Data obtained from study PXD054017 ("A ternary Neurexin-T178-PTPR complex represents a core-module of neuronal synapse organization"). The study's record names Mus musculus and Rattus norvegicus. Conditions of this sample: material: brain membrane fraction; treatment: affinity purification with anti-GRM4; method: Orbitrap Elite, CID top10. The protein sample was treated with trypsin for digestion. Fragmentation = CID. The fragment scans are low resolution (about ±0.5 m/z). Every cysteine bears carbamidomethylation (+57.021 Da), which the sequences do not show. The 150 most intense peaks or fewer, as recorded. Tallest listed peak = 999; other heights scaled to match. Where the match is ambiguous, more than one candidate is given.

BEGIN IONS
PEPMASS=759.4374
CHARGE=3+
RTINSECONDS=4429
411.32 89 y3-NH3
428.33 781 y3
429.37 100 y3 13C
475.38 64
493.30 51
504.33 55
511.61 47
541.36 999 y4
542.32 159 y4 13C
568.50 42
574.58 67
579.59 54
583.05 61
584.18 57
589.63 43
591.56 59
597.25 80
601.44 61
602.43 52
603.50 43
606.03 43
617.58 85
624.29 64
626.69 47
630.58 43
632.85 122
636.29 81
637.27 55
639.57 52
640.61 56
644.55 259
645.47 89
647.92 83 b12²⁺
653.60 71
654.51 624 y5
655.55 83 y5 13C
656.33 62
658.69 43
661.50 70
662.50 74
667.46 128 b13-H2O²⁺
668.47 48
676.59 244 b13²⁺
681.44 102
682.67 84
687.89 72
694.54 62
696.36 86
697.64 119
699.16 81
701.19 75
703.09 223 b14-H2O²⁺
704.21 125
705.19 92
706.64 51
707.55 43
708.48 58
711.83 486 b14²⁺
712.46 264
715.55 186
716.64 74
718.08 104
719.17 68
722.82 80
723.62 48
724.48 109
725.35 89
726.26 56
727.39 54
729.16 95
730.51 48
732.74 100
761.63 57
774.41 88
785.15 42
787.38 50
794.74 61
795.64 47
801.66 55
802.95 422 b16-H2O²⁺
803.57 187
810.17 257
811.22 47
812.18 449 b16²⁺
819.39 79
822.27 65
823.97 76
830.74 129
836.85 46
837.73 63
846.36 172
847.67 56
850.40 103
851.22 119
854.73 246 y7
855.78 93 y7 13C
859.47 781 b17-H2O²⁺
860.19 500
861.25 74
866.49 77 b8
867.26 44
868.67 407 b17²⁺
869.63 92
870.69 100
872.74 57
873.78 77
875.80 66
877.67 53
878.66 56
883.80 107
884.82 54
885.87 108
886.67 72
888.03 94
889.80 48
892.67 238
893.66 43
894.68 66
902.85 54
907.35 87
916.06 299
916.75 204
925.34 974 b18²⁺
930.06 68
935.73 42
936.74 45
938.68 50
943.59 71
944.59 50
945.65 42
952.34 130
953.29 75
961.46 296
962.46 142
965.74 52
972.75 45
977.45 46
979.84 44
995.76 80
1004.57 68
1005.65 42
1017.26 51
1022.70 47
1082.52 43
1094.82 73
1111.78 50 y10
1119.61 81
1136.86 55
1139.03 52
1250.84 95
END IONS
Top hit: SAPVLRLEEVAEGAVTILPK(fo)R
Estimated probability: 0.90
Theoretical neutral mass: 2275.2900 Da
Matched intensity: 41%
Cleavages seen: 8 of 20
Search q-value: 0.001
Precursor neutral mass: 2275.290 Da
Residues the ladder does not order: S1-E8, E9-A11, V15-T16, P19-R21